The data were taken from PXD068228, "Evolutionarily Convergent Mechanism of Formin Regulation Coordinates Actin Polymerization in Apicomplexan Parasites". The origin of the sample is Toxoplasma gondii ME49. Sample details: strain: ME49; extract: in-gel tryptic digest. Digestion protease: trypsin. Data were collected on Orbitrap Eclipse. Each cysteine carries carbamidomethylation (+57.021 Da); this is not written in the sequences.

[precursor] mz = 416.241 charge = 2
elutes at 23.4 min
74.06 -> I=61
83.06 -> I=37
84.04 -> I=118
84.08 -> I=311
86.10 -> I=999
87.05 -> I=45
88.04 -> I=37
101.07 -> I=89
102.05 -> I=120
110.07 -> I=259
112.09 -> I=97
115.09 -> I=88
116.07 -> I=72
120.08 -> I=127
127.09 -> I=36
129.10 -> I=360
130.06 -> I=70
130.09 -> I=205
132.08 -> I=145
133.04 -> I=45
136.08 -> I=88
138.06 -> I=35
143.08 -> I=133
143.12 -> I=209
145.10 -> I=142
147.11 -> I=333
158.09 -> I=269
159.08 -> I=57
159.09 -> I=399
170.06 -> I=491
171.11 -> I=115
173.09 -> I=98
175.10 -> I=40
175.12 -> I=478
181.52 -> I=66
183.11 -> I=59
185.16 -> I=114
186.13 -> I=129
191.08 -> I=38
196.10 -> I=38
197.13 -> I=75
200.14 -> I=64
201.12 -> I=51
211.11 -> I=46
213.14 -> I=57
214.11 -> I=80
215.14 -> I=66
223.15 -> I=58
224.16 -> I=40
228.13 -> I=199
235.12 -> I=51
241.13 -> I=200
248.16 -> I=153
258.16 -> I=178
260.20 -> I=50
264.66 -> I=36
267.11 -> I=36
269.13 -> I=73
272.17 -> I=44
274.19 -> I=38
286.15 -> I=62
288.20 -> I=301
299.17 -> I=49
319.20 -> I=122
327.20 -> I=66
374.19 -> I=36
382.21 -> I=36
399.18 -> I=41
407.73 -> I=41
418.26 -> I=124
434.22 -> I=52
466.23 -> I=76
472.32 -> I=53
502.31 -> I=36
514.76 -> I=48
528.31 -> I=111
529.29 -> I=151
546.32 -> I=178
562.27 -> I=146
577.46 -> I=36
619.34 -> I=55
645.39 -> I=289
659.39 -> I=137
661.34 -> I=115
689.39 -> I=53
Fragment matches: 74.06 -> imm T; 84.04 -> imm Q-NH3; 84.08 -> imm K-NH3; 101.07 -> imm Q; 129.10 -> y1-H2O; 130.09 -> y1-NH3; 147.11 -> y1; 159.09 -> imm W; 201.12 -> y4-NH3^2; 248.16 -> y2; 258.16 -> a2; 264.66 -> y5-H2O^2; 286.15 -> b2; 299.17 -> internal QVA; 319.20 -> y3; 327.20 -> internal VQV; 418.26 -> y4; 528.31 -> y5-H2O; 529.29 -> y5-NH3; 546.32 -> y5; 645.39 -> y6
Putative peptide: WVQVATK (confident)
Mods: none | Formula: C39H62N10O10 | Theoretical neutral mass: 830.4650 Da | Matched intensity: 32% | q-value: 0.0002 | From protein: protein-tyrosine-phosphatase (TGME49_268770, S8EXR4) | Position in protein: 447-453 | Protein's organism: Toxoplasma gondii | Residues whose order the peaks leave open: none